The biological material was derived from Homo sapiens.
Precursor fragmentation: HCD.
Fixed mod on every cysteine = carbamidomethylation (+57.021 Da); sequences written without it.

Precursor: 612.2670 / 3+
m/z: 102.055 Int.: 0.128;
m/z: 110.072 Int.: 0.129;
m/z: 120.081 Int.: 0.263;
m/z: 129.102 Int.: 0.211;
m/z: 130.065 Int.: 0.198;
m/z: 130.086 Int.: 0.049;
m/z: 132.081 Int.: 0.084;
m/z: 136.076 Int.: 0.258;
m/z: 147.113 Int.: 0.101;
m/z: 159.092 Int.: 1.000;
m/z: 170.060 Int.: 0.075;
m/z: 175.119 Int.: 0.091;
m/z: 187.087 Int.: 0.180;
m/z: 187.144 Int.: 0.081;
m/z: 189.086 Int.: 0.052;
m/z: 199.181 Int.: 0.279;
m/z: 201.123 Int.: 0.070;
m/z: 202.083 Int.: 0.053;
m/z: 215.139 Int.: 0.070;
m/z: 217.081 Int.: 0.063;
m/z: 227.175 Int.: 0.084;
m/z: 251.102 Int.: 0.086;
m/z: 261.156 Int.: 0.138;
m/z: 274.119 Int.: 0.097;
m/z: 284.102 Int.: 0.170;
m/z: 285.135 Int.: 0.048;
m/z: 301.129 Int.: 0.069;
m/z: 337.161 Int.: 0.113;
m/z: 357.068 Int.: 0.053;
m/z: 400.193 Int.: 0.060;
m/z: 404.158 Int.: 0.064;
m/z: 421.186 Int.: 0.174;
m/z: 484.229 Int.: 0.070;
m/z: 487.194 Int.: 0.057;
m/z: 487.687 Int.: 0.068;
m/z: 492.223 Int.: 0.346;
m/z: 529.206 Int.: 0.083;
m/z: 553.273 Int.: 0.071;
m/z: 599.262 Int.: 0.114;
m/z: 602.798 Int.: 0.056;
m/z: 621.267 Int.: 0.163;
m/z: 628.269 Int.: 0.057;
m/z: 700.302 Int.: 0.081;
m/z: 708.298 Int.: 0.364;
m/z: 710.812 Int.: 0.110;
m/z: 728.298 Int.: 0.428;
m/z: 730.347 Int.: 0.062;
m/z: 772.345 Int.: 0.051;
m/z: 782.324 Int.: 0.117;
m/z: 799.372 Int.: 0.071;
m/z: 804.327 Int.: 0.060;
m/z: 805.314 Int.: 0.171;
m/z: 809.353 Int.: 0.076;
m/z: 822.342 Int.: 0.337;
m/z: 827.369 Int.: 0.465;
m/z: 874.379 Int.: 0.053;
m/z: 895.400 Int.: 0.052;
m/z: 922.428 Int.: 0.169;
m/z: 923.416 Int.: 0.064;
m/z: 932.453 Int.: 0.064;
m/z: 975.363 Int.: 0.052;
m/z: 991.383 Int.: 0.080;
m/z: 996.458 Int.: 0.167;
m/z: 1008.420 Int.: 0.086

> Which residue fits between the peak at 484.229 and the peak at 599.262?
Spacing 115.033 -> aspartate (D), residue mass 115.027.

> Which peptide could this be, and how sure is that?
AQHFDEVWNSEACNK, very strong

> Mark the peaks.
102.055 immonium E
110.072 immonium H
120.081 immonium F
129.102 y1-H2O
130.086 y1-NH3
147.113 y1
159.092 immonium W
189.086 internal SE-CO
202.083 internal NS
217.081 internal SE
261.156 y2
285.135 internal HF
301.129 internal WN
337.161 b3
404.158 y3-NH3
421.186 y3
484.229 b4
492.223 y4
529.206 internal HFDE
599.262 b5
621.267 y5
700.302 a6
708.298 y6
728.298 b6
799.372 a7
804.327 y7-H2O
805.314 y7-NH3
809.353 b7-H2O
822.342 y7
827.369 b7
1008.420 y8

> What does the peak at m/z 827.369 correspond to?
The signal at m/z 827.369 corresponds to b7, namely the first 7 residues (AQHFDEV), charge 1+.

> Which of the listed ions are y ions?
y1, y2, y3, y4, y5, y6, y7 and y8.

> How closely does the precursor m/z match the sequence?
Theory gives m/z 612.2653; the error is then +2.8 ppm.

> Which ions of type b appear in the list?
b3, b4, b5, b6 and b7.